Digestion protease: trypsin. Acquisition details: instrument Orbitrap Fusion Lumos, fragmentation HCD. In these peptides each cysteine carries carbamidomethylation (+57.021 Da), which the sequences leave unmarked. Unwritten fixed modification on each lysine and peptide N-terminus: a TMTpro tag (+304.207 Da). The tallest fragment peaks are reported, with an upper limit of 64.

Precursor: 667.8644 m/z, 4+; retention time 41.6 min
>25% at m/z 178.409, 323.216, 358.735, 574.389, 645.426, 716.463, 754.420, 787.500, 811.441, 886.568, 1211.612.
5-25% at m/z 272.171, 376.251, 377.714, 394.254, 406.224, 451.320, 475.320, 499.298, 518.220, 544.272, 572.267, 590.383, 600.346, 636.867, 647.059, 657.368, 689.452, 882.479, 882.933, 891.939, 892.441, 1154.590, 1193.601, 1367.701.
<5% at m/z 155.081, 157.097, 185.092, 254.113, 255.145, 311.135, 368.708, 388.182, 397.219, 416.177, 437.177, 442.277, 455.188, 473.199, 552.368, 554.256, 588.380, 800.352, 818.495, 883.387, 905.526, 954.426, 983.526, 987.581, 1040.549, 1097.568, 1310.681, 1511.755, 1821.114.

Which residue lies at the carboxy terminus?
Arginine [R].

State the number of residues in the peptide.
It has 29 residues.

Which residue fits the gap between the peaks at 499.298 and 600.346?
For a gap of 101.048, the match is threonine (T), with residue mass 101.048.

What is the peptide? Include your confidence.
1. AVVAAAVPSSGSGVGGGGTAGPGTGGLPR: confident

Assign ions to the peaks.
{"155.081": "internal GP", "157.097": "internal GV", "185.092": "internal PS", "255.145": "y2-NH3+", "272.171": "y2+", "368.708": "y8-H2O++", "376.251": "b1+", "377.714": "y8++", "397.219": "y9-H2O++", "406.224": "y9++", "416.177": "internal PSSGS", "442.277": "y4+", "473.199": "internal PSSGSG", "475.320": "b2+", "499.298": "y5+", "574.389": "b3+", "600.346": "y6+", "645.426": "b4+", "657.368": "y7+", "716.463": "b5+", "754.420": "y8+", "787.500": "b6+", "811.441": "y9+", "882.479": "y10+", "882.933": "y22-H2O++", "886.568": "b7+", "891.939": "y22++", "892.441": "y22++ iso1", "983.526": "y11+", "1040.549": "y12+", "1097.568": "y13+", "1154.590": "y14+", "1193.601": "y15-H2O+", "1211.612": "y15+", "1310.681": "y16+", "1367.701": "y17+", "1511.755": "y19+"}

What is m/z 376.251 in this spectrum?
The m/z 376.251 peak is b1+, meaning the first residue (A), charge 1+.

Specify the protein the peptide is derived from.
Mitochondrial import receptor subunit TOM70 (TOMM70, O94826), residues 10 to 38.